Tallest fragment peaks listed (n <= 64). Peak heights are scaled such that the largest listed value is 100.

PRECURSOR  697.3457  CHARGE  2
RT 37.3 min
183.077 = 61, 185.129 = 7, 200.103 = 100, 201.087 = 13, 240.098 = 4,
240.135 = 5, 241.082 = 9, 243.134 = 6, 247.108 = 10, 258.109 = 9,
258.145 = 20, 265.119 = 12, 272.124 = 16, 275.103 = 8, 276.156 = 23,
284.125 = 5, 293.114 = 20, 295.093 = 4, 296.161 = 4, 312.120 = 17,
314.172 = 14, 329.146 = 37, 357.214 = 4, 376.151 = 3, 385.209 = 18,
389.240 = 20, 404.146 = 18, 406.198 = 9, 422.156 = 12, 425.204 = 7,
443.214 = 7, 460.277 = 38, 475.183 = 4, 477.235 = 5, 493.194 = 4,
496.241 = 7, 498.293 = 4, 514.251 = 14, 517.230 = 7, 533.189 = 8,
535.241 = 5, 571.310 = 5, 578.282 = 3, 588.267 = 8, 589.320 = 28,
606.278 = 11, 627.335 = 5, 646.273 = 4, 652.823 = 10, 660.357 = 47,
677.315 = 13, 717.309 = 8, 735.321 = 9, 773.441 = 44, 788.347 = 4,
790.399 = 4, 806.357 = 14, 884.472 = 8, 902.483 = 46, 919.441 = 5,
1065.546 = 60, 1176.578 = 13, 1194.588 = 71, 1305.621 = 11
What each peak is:
mz,ion
276.156,y2
389.240,y3
460.277,y4
589.320,y5
660.357,y6
773.441,y7
902.483,y8
1065.546,y9
1194.588,y10
200.103,b2
329.146,b3
258.145,y2-H2O
571.310,y5-H2O
884.472,y8-H2O
1176.578,y10-H2O
1305.621,y11-NH3
652.823,y11-H2O^2
183.077,b2-NH3
312.120,b3-NH3
475.183,b4-NH3
717.309,b6-NH3
788.347,b7-NH3
185.129,int LA
201.087,int AE
240.098,int QE-H2O
243.134,int EL
258.109,int QE
265.119,int EY-CO
272.124,int AEA
275.103,int EY-H2O
293.114,int EY
296.161,int ELA-H2O
314.172,int ELA
385.209,int LAEA
404.146,int EYE-H2O
406.198,int YEL
422.156,int EYE
443.214,int ELAE
477.235,int YELA
535.241,int EYEL
ID: AQEYELAEAIEK
Match probability: 99%
Modified residues: none | Monoisotopic mass: 1392.6773 Da | Precursor mass error: -0.3 ppm | Backbone bonds with an ion: 9 of 11 | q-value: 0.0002 | Source protein: Large ribosomal subunit protein uL1 (rplA, Q8KG18) | Species: Chlorobaculum tepidum | Observed mass: 1392.677 Da | Residues the ladder does not order: A1-Q2, E11-K12

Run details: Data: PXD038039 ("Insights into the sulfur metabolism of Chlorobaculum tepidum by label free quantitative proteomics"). Species: Chlorobaculum tepidum TLS. Digestion: trypsin. The fragmentation method was HCD.